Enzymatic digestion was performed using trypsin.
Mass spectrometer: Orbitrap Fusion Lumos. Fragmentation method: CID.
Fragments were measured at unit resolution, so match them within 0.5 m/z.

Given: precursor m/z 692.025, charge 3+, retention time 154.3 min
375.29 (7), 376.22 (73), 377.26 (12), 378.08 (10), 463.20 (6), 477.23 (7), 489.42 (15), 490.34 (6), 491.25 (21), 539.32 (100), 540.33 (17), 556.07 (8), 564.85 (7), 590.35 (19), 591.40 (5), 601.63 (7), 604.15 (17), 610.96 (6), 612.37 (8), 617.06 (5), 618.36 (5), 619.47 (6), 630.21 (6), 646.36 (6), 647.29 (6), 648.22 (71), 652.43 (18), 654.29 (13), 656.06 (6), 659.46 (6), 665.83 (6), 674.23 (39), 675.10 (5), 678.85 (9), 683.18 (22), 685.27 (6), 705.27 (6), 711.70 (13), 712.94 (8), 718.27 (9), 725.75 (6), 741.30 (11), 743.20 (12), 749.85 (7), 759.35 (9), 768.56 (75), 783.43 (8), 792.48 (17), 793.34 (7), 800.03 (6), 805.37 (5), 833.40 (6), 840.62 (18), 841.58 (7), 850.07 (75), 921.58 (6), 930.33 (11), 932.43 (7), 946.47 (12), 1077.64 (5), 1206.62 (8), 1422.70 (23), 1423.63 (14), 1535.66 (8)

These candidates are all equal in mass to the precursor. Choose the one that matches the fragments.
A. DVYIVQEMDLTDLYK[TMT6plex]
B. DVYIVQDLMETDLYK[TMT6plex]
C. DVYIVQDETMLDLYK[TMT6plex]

B, DVYIVQDLMETDLYK[TMT6plex]. Ion matches (b and y): 14 for A, 18 for B and 14 for C.

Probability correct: 99%
Annotated peaks: {"y1": 376.22, "y1 13C": 377.26, "b4": 491.25, "y2": 539.32, "y2 13C": 540.33, "y7++": 564.85, "b5": 590.35, "b5 13C": 591.40, "b10++": 604.15, "y8-H2O++": 612.37, "y3": 652.43, "b11++": 654.29, "y9++": 678.85, "b12++": 711.70, "b6": 718.27, "y10++": 743.20, "b13-H2O++": 759.35, "b13++": 768.56, "y11-H2O++": 783.43, "y11++": 792.48, "b7": 833.40, "b14++": 850.07, "y13-H2O++": 921.58, "y13++": 930.33, "b8": 946.47, "b9": 1077.64, "b10": 1206.62, "b12": 1422.70, "b12 13C": 1423.63, "b13": 1535.66}